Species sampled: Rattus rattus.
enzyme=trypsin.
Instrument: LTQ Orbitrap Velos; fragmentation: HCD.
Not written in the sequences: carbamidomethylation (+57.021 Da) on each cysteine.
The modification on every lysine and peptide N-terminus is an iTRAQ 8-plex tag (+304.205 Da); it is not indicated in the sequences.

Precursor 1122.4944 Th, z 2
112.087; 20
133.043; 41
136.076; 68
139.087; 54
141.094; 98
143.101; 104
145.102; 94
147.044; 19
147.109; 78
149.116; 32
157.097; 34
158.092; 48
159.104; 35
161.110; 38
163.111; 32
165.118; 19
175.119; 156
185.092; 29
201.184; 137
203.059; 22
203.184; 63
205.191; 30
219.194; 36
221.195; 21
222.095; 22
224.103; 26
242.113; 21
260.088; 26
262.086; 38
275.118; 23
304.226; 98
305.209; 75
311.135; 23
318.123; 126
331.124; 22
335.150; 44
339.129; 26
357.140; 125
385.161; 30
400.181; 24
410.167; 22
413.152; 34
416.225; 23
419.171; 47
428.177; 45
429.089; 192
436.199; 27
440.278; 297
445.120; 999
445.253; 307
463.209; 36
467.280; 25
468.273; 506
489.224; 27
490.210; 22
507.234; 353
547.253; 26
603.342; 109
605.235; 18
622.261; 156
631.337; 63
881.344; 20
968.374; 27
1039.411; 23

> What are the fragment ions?
| m/z | ion |
|---|---|
| 175.119 | y1+ +R |
| 335.150 | y2+ +C |
| 436.199 | y3+ +T |
| 507.234 | y4+ +A |
| 622.261 | y5+ +D |
| 881.344 | y8+ +GSD |
| 968.374 | y9+ +S |
| 1039.411 | y10+ +A |
| 468.273 | b1+ +Y |
| 631.337 | b2+ +Y |
| 158.092 | y1-NH3+ |
| 318.123 | y2-NH3+ |
| 419.171 | y3-NH3+ |
| 489.224 | y4-H2O+ |
| 490.210 | y4-NH3+ |
| 605.235 | y5-NH3+ |
| 440.278 | a1+ |
| 603.342 | a2+ |
| 224.103 | int. PSG-H2O |
| 242.113 | int. PSG |
| 260.088 | int. SGD |
| 331.124 | int. SGDA |
| 357.140 | int. PSGD |
| 428.177 | int. PSGDA |
| 112.087 | Imm-R-NH3 |
| 133.043 | Imm-C(cam) |
| 136.076 | Imm-Y |
| 305.209 | tag ion |

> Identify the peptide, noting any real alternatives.
YYPSGDAFASGSDDATCR
ID confidence: 0.99

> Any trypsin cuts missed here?
None present.

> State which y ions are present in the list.
y1, y2, y3, y4, y5, y8, y9 and y10.

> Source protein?
Guanine nucleotide-binding protein subunit beta-5 (Gnb5, P62882, Rattus norvegicus), residues 247 to 264.

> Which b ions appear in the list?
b1 and b2.